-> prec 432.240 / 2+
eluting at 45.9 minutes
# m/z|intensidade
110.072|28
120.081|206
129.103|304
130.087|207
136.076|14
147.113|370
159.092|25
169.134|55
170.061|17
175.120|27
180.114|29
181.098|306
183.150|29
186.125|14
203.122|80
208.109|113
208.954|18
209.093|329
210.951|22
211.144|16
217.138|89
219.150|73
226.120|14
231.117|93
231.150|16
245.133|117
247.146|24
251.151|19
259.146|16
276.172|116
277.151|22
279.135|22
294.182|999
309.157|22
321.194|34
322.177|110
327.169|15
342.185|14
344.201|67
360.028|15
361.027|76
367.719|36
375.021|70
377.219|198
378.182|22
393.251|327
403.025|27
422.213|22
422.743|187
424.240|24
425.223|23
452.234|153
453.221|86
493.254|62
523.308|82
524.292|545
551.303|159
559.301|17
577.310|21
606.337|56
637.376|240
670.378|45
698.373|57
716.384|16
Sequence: QPIMVFK picked at isotope +1
Probability: 85%
Modified residues: none
Molecular formula: C41H67N9O9S
Calculated mass: 861.4782 Da
Matched intensity: 78%
Species: Homo sapiens
Neutral mass: 862.465 Da (M+1 peak)
Order not shown by the fragments: none
Matched peaks: 147.113 -> y1, 294.182 -> y2, 393.251 -> y3, 524.292 -> y4, 637.376 -> y5, 367.719 -> y6++, 226.120 -> b2, 716.384 -> b6, 129.103 -> y1-H2O, 130.087 -> y1-NH3, 276.172 -> y2-H2O, 208.109 -> b2-H2O, 209.093 -> b2-NH3, 321.194 -> b3-H2O, 322.177 -> b3-NH3, 452.234 -> b4-H2O, 453.221 -> b4-NH3, 551.303 -> b5-H2O, 698.373 -> b6-H2O, 422.743 -> precursor-H2O++, 183.150 -> internal-PI-CO, 203.122 -> internal-MV-CO, 211.144 -> internal-PI, 217.138 -> internal-IM-CO, 219.150 -> internal-VF-CO, 231.117 -> internal-MV, 245.133 -> internal-IM, 247.146 -> internal-VF, 342.185 -> internal-PIM, 344.201 -> internal-IMV, 120.081 -> F immonium

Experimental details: The material is from Homo sapiens. Digestion protease: trypsin. Precursor fragmentation: HCD.